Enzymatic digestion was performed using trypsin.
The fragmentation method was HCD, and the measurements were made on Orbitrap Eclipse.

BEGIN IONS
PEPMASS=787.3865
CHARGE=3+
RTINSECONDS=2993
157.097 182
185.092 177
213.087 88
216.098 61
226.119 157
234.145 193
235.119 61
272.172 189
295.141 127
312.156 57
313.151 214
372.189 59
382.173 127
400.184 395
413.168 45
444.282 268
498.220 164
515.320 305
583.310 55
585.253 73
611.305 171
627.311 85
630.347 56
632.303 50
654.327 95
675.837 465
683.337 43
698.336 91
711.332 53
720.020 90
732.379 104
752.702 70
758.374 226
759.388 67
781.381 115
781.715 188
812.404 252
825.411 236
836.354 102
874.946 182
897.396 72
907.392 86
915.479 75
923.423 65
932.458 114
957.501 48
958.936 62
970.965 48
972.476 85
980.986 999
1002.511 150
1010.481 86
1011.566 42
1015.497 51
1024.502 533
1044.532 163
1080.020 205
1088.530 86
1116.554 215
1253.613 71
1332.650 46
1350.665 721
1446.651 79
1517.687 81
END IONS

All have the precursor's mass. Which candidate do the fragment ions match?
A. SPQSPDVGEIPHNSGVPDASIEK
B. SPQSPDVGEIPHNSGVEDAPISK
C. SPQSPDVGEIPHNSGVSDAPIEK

Option: B; peptide: SPQSPDVGEIPHNSGVEDAPISK. Ion matches (b and y): 21 for A, 27 for B and 21 for C.

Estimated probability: 99%
Ions assigned:
y2: 234.145
y4: 444.282
y5: 515.320
y6: 630.347
y7: 759.388
y9: 915.479
y10: 1002.511
y11: 1116.554
y12: 1253.613
y12^2: 627.311
y13: 1350.665
y13^2: 675.837
y14^2: 732.379
y16^2: 825.411
y17^2: 874.946
y18^2: 932.458
y19^2: 980.986
y20^2: 1024.502
y21^2: 1088.530
y22^3: 758.374
b2: 185.092
b3: 313.151
b4: 400.184
b7: 711.332
b9: 897.396
b10: 1010.481
b18^2: 923.423
b19^2: 958.936
y13-H2O: 1332.650
y19-NH3^2: 972.476
y20-H2O^2: 1015.497
y21-NH3^2: 1080.020
b3-H2O: 295.141
b4-H2O: 382.173
a2: 157.097
a4: 372.189
a7: 683.337
precursor-H2O^3: 781.381
precursor-NH3^3: 781.715
internal PD: 213.087
internal QS: 216.098
internal PQ: 226.119
internal PH: 235.119
internal PDV: 312.156
internal EDAP: 413.168
internal PDVGE: 498.220
internal PDVGEI: 611.305